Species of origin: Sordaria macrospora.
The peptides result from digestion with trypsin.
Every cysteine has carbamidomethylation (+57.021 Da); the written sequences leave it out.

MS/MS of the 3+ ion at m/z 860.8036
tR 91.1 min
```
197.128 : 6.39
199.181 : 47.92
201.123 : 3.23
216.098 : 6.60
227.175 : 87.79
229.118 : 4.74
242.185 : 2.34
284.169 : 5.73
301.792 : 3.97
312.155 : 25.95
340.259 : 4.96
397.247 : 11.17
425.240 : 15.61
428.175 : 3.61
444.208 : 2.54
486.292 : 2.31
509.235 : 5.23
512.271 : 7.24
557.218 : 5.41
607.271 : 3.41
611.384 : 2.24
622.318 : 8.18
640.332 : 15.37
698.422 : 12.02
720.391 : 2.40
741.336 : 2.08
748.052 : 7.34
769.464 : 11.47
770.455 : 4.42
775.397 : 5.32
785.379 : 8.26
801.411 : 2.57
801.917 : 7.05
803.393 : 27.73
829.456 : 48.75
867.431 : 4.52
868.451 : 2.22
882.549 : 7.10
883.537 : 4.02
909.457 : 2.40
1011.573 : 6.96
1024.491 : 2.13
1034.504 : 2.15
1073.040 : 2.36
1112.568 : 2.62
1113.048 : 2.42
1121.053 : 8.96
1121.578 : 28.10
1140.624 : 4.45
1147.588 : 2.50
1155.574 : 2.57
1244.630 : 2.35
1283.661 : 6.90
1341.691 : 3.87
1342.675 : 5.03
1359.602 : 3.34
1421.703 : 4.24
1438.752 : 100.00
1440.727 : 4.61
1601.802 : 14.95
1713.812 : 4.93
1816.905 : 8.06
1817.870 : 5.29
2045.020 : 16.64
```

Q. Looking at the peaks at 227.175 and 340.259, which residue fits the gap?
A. The gap equals 113.084 and corresponds to leucine or isoleucine (L/I), which has a residue mass of 113.084.

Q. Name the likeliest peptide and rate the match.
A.
- ILIPVDLSQYPSNEELASTLLKH (prob. 99%)

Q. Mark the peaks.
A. y2 = 284.169, y5 = 611.384, y6 = 698.422, y7 = 769.464, y8 = 882.549, y9 = 1011.573, y10 = 1140.624, y12 = 1341.691, y13 = 1438.752, y14 = 1601.802, y14^2 = 801.411, y16 = 1816.905, y18 = 2045.020, y20^2 = 1121.053, b2 = 227.175, b3 = 340.259, y13-NH3 = 1421.703, y20-NH3^2 = 1112.568, a2 = 199.181, int. PV = 197.128, int. LS = 201.123, int. SQ = 216.098, int. DL = 229.118, int. LK = 242.185, int. PVD = 312.155, int. IPVD = 425.240, int. PSNE = 428.175, int. DLSQ = 444.208, int. PVDLS = 512.271, int. PSNEE = 557.218, int. PVDLSQ = 640.332

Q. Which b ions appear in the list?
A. b2 and b3.

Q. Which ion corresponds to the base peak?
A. For m/z 1438.752, the assignment is y13: the last 13 residues (PSNEELASTLLKH), charge 1+.

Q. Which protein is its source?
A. ATP citrate synthase (acl2, A0A8S8ZNP2), residues 171 to 193.